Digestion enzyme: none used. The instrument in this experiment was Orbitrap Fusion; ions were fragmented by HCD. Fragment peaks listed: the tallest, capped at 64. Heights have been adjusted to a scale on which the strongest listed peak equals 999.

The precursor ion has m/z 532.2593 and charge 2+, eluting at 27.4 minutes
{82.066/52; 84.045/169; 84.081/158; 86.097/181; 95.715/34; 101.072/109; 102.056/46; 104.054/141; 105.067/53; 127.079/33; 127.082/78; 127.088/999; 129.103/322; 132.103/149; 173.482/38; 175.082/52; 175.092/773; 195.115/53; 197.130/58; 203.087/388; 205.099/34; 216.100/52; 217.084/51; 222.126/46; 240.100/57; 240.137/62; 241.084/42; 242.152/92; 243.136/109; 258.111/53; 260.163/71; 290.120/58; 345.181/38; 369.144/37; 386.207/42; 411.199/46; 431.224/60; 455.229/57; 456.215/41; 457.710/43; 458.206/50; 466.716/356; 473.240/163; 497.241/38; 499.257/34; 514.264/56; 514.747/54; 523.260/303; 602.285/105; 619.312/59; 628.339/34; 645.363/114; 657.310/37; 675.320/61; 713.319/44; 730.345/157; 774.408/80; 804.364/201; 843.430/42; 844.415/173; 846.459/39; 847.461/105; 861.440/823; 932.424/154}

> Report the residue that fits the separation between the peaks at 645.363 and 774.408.
Spacing 129.045 -> glutamate (E), residue mass 129.043.

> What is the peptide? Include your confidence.
AMSEKQEQL (99%)

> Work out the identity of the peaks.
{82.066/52 unassigned; 84.045/169 immonium E-H2O; 84.081/158 immonium K-NH3; 86.097/181 immonium L/I; 95.715/34 unassigned; 101.072/109 immonium Q; 102.056/46 immonium E; 104.054/141 immonium M; 105.067/53 unassigned; 127.079/33 unassigned; 127.082/78 unassigned; 127.088/999 unassigned; 129.103/322 unassigned; 132.103/149 y1; 173.482/38 unassigned; 175.082/52 unassigned; 175.092/773 a2; 195.115/53 unassigned; 197.130/58 unassigned; 203.087/388 b2; 205.099/34 unassigned; 216.100/52 unassigned; 217.084/51 int(SE); 222.126/46 unassigned; 240.100/57 int(QE-H2O); 240.137/62 unassigned; 241.084/42 unassigned; 242.152/92 y2-H2O; 243.136/109 y2-NH3; 258.111/53 int(QE); 260.163/71 y2; 290.120/58 b3; 345.181/38 int(SEK); 369.144/37 unassigned; 386.207/42 int(EKQ); 411.199/46 unassigned; 431.224/60 y7++; 455.229/57 unassigned; 456.215/41 unassigned; 457.710/43 b8-H2O++; 458.206/50 b8-NH3++; 466.716/356 b8++; 473.240/163 int(SEKQ); 497.241/38 unassigned; 499.257/34 y4-H2O; 514.264/56 int(KQEQ); 514.747/54 unassigned; 523.260/303 precursor-H2O++; 602.285/105 unassigned; 619.312/59 unassigned; 628.339/34 y5-NH3; 645.363/114 y5; 657.310/37 b6-H2O; 675.320/61 b6; 713.319/44 unassigned; 730.345/157 unassigned; 774.408/80 y6; 804.364/201 b7; 843.430/42 y7-H2O; 844.415/173 y7-NH3; 846.459/39 unassigned; 847.461/105 unassigned; 861.440/823 y7; 932.424/154 b8}